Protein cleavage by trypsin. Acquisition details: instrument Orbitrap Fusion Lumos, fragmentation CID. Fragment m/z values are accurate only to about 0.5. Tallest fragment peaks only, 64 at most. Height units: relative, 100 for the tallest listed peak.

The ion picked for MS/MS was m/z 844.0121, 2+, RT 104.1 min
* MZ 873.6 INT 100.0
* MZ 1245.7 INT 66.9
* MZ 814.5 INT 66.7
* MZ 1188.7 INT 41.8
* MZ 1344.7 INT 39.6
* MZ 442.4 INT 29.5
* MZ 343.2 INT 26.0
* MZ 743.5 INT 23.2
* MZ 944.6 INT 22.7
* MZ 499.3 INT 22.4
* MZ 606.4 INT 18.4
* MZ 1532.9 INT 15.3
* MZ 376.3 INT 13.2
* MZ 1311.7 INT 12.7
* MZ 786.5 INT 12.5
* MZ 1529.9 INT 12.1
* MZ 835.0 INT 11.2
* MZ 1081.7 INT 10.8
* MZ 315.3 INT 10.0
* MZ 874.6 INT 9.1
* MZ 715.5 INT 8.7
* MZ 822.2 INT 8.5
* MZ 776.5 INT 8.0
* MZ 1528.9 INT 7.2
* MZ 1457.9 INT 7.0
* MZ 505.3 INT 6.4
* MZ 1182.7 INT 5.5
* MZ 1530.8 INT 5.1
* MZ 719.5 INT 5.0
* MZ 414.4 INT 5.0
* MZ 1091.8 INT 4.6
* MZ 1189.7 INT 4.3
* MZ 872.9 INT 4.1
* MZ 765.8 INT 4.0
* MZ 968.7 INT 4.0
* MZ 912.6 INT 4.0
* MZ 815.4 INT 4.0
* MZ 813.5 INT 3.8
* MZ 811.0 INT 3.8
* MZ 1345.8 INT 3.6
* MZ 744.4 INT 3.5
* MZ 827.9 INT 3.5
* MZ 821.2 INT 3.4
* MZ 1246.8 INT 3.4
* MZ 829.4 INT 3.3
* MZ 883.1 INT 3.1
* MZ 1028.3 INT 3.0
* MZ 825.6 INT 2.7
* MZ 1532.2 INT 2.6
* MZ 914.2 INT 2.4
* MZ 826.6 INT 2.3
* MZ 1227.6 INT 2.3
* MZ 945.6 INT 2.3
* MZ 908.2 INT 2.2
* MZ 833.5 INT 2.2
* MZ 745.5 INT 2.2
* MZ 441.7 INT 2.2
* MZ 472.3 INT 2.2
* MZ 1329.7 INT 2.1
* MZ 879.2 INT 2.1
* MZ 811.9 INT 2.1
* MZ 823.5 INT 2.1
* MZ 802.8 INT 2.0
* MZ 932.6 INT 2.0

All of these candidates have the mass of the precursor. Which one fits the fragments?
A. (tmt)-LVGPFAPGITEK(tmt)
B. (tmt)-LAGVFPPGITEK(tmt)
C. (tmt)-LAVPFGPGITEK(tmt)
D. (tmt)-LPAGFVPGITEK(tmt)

Option A. Matched fragment ions of the b and y series: 20 for A, 14 for B, 14 for C and 14 for D.

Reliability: very high, 99%
Fragment assignments:
ion	m/z
y1	376.3
y2	505.3
y3	606.4
y4	719.5
y5	776.5
y6	873.6
y7	944.6
y8	1091.8
y9	1188.7
y10	1245.7
y11	1344.7
b1	343.2
b2	442.4
b3	499.3
b5	743.5
b6	814.5
b8	968.7
b9	1081.7
b10	1182.7
b11	1311.7
a1	315.3
a2	414.4
a5	715.5
a6	786.5
prec-H2O^2+	835.0
b5 M+1	744.4
b6 M+1	815.4
y6 M+1	874.6
y7 M+1	945.6
y9 M+1	1189.7
y10 M+1	1246.8
y11 M+1	1345.8